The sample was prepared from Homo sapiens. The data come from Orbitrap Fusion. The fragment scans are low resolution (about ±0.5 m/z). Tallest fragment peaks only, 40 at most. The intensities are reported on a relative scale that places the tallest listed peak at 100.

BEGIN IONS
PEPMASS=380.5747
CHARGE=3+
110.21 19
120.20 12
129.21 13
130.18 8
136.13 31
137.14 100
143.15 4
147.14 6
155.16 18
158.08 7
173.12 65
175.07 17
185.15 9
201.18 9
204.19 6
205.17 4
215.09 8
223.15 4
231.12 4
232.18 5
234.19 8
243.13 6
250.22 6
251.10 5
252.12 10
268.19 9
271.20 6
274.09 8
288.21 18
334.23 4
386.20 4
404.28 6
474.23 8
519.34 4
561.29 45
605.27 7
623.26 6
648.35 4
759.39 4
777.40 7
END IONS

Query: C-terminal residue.
Lysine (K).

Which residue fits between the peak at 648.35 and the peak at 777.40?
A residue mass of 129.04, that of glutamate (E), matches the observed gap of 129.05.

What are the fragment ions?
  137.14 y1-H2O
  155.16 y1
  232.18 b2-H2O
  268.19 y2
  386.20 y3-H2O
  404.28 y3
  474.23 b4-H2O
  519.34 y4
  648.35 y5
  759.39 y6-H2O
  777.40 y6

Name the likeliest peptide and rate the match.
LK[+8.0142]IEEDK[+8.0142]LK[+8.0142]
ID confidence: near certain